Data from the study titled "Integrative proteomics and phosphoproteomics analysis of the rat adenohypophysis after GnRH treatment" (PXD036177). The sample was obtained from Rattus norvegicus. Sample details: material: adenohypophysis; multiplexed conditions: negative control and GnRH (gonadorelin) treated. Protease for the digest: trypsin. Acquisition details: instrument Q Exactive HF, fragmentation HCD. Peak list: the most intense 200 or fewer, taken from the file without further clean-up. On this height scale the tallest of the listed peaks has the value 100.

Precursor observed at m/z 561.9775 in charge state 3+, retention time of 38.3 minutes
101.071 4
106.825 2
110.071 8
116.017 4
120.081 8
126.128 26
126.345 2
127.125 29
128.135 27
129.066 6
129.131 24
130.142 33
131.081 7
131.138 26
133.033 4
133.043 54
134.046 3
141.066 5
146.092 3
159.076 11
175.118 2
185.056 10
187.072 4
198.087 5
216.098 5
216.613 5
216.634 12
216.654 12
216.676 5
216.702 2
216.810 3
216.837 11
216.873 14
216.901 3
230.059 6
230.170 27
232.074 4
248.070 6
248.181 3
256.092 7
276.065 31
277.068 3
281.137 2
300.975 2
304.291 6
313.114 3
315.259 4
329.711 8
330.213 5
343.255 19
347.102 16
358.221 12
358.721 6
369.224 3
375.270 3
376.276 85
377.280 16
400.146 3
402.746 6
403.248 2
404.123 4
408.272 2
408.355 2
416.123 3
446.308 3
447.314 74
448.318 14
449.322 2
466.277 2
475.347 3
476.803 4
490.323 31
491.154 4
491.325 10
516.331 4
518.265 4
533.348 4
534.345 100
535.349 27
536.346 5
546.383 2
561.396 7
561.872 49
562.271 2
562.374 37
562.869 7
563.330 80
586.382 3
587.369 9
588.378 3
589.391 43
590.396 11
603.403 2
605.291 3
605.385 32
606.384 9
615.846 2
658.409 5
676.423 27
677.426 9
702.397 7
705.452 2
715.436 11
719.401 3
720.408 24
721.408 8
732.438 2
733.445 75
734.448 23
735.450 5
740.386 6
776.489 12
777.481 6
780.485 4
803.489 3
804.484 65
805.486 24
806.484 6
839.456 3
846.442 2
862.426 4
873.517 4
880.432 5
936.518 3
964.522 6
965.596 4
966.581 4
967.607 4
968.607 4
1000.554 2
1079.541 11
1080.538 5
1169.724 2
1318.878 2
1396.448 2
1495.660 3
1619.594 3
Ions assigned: y1 = 376.276 | y2 = 447.314 | y3 = 534.345 | y4 = 605.385 | y5 = 720.408 | b1 = 343.255 | b2 = 490.323 | b3 = 589.391 | b4 = 676.423 | b5 = 733.445 | b6 = 804.484 | b7 = 964.522 | b8 = 1079.541 | y3-H2O = 516.331 | y4-H2O = 587.369 | y5-H2O = 702.397 | y6-H2O = 862.426 | b4-H2O = 658.409 | b5-H2O = 715.436 | a1 = 315.259 | a5 = 705.452 | a6 = 776.489 | a7 = 936.518 | GA-CO internal = 101.071 | GA internal = 129.066 | AS-CO internal = 131.081 | AS-H2O internal = 141.066 | AS internal = 159.076 | DA internal = 187.072 | SGA-H2O internal = 198.087 | SGA internal = 216.098 | AC(+57.02) internal = 232.074 | C(+57.02)D-CO internal = 248.070 | C(+57.02)D internal = 276.065 | AC(+57.02)D internal = 347.102 | GAC(+57.02)D internal = 404.123 | imm(F) = 120.081 | imm(C(cam)) = 133.043 | whole tag = 230.170 | reporter ion = 126.128 | reporter ion = 127.125 | reporter ion = 128.135 | reporter ion = 129.131 | reporter ion = 130.142 | reporter ion = 131.138 | imm(C(cam)) 13C = 134.046 | C(+57.02)D internal 13C = 277.068 | y1 13C = 377.280 | y2 13C = 448.318 | y2 13C2 = 449.322 | b2 13C = 491.325 | y3 13C = 535.349 | b3 13C = 590.396 | y4 13C = 606.384 | b4 13C = 677.426 | y5 13C = 721.408 | b5 13C = 734.448 | b5 13C2 = 735.450 | b6 13C = 805.486 | b6 13C2 = 806.484 | b8 13C = 1080.538
Proposed peptide: (+229.16)-LFVSGAC(+57.02)DASAK(+229.16)
Confidence: 0.99
Also possible: none
Modifications: a TMT 6/10/11-plex tag on the N-terminus, carbamidomethylation on C7 and a TMT 6/10/11-plex tag on K12 | Molecular formula: C68[13C]8H124N16[15N]2O22S | Monoisotopic mass: 1682.9067 Da | Intensity explained: 71% | Bond coverage: 11 of 11 | Protein's organism: Rattus norvegicus | Order taken from the database: none